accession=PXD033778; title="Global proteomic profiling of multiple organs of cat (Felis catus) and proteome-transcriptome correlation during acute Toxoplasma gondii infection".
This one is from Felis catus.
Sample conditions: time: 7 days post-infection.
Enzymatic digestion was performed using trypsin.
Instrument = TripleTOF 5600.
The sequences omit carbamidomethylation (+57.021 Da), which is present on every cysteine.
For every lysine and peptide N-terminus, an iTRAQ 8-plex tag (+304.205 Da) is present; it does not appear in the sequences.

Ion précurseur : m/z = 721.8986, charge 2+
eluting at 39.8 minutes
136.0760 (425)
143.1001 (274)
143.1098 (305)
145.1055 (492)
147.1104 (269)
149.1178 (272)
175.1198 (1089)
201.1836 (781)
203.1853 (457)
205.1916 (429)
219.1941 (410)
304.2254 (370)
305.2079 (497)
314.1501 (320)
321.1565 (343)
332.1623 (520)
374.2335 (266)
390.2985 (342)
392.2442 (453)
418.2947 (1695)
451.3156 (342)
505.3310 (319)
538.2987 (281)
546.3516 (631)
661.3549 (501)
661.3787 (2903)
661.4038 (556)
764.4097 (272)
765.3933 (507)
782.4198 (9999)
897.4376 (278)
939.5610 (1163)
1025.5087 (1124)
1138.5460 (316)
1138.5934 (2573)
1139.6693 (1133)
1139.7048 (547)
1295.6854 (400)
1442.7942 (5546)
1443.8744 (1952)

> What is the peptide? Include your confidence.
  LQDPFSLYR: firm

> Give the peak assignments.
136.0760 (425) [immonium Y]
143.1001 (274) [?]
143.1098 (305) [?]
145.1055 (492) [?]
147.1104 (269) [?]
149.1178 (272) [?]
175.1198 (1089) [y1]
201.1836 (781) [?]
203.1853 (457) [?]
205.1916 (429) [?]
219.1941 (410) [?]
304.2254 (370) [?]
305.2079 (497) [?]
314.1501 (320) [PFS-H2O internal]
321.1565 (343) [y2-NH3]
332.1623 (520) [PFS internal]
374.2335 (266) [?]
390.2985 (342) [a1]
392.2442 (453) [?]
418.2947 (1695) [b1]
451.3156 (342) [?]
505.3310 (319) [?]
538.2987 (281) [y4]
546.3516 (631) [b2]
661.3549 (501) [?]
661.3787 (2903) [b3]
661.4038 (556) [?]
764.4097 (272) [y6-H2O]
765.3933 (507) [y6-NH3]
782.4198 (9999) [y6]
897.4376 (278) [y7]
939.5610 (1163) [?]
1025.5087 (1124) [y8]
1138.5460 (316) [?]
1138.5934 (2573) [?]
1139.6693 (1133) [?]
1139.7048 (547) [?]
1295.6854 (400) [?]
1442.7942 (5546) [precursor]
1443.8744 (1952) [?]

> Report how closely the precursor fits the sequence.
The theoretical value, m/z 721.9009, yields a relative error of -3.2 ppm.

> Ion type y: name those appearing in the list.
y1, y4, y6, y7 and y8.

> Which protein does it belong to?
Succinate dehydrogenase [ubiquinone] iron-sulfur subunit, mitochondrial (SDHB, A0ABI7ZAK4), residues 235 to 243.

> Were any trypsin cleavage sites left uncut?
There are none.